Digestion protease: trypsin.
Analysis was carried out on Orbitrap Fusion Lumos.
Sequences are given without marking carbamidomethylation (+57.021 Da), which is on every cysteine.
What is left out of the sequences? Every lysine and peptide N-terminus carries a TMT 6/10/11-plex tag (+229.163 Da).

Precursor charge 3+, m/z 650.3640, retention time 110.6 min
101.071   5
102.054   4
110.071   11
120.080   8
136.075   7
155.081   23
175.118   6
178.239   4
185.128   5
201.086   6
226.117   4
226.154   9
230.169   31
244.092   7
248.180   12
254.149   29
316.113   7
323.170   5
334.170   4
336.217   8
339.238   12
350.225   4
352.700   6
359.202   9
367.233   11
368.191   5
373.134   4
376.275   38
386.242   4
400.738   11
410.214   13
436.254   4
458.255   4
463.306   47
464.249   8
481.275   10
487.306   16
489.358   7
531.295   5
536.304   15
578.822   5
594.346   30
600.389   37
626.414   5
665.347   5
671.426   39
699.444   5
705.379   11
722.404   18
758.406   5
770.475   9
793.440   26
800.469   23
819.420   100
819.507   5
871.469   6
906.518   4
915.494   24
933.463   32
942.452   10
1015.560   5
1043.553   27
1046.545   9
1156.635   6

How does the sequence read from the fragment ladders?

Precursor: m/z 650.3640; charge: 3+; neutral mass: 1948.070 Da.

Start at 19.018 (water plus a proton) and follow the y series from the C-terminus:
y1 376.275: +357.257 = K(+229.16)
y2 463.306: +87.031 = S
y3 594.346: +131.040 = M
y4 722.404: +128.058 = Q
y5 793.440: +71.036 = A
y6 906.518: +113.078 = L/I
The gap from the last y ion to the whole peptide (MH+) is 1042.56, which corresponds to an open gap

In the b series, reading runs from the N-terminus and begins at a proton (1.007):
b ion 487.306: +486.299 = a gap that may be A + W, or R + T, after taking off the terminal +229.16 (this step gives no order)
b ion 600.389: +113.083 = L/I
b ion 671.426: +71.037 = A
b ion 800.469: +129.043 = E
b ion 915.494: +115.025 = D
b ion 1043.553: +128.059 = Q
b ion 1156.635: +113.082 = L/I

Result: <gap 486.299>LAEDQLAQMSK, incomplete where a mass is shown. Any L could be I.

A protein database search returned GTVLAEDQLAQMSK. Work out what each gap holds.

The gap of 486.299 is (tmt)-GTV, calculated 486.300.
Its calculated mass is 1948.071 Da, and the precursor gives 1948.070.

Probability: 0.99
Peak labels: y1 (376.275); y2 (463.306); y3 (594.346); y4 (722.404); y5 (793.440); y6 (906.518); b3 (487.306); b4 (600.389); b5 (671.426); b6 (800.469); b7 (915.494); b8 (1043.553); b9 (1156.635); y4-NH3 (705.379); y4-H2O++ (352.700); a8 (1015.560); internal-LA (185.128); internal-AE (201.086); internal-DQ (244.092); internal-AED (316.113); internal-EDQ (373.134); immonium Q (101.071); immonium E (102.054); cleaved tag (230.169)